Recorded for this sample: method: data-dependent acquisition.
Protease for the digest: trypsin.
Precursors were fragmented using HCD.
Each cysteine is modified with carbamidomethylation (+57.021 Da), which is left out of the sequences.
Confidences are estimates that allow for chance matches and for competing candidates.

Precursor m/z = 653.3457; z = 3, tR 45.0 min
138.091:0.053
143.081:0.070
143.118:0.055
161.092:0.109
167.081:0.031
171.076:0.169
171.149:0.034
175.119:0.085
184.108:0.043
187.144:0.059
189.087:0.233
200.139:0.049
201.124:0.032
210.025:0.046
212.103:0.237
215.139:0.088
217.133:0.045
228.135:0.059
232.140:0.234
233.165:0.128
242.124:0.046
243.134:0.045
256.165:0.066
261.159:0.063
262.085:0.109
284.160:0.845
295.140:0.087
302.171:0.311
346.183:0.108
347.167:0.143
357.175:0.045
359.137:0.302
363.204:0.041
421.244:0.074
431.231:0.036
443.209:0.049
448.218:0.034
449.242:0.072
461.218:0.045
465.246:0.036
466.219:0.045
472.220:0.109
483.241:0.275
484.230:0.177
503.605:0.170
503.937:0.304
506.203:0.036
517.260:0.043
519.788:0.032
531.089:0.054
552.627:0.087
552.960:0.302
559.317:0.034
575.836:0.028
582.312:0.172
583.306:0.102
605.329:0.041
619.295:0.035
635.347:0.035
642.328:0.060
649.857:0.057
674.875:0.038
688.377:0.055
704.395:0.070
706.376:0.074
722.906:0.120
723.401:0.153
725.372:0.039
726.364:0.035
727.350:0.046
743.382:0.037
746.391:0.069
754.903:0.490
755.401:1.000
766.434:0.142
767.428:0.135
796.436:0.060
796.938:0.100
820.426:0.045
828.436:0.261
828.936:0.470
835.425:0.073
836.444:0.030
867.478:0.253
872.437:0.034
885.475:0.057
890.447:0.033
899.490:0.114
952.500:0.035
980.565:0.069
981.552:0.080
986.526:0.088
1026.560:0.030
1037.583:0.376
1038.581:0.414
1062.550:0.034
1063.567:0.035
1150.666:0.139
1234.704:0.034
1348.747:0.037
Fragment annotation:
| m/z | ion |
|---|---|
| 161.092 | a(2)+ |
| 171.076 | b(2)-H2O+ |
| 175.119 | y(1)+ |
| 187.144 | int. TI-CO |
| 189.087 | b(2)+ |
| 215.139 | int. TI |
| 232.140 | y(2)+ |
| 233.165 | int. IF-CO |
| 242.124 | y(4)++ |
| 261.159 | int. IF |
| 284.160 | b(3)-H2O+ |
| 302.171 | b(3)+ |
| 346.183 | y(3)+ |
| 421.244 | a(4)+ |
| 431.231 | b(4)-H2O+ |
| 449.242 | b(4)+ |
| 466.219 | y(4)-NH3+ |
| 483.241 | y(4)+ |
| 575.836 | y(11)++ |
| 582.312 | y(5)+ |
| 723.401 | y(14)-CH4SO++ |
| 746.391 | y(14)-H2O++ |
| 755.401 | y(14)++ |
| 766.434 | y(7)+ |
| 828.936 | y(15)++ |
| 867.478 | y(8)+ |
| 885.475 | y(16)++ |
| 980.565 | y(9)+ |
| 1037.583 | y(10)+ |
| 1038.581 | y(10)+ isotope |
| 1150.666 | y(11)+ |
Candidate sequences:
1. STIFPN(deam)M(ox)IGLTIAVHNGR | 50%
2. STIFPNM(ox)IGLTIAVHNGR via the M+1 peak | 30%
Deamidation and a 13C precursor both add about 1 Da.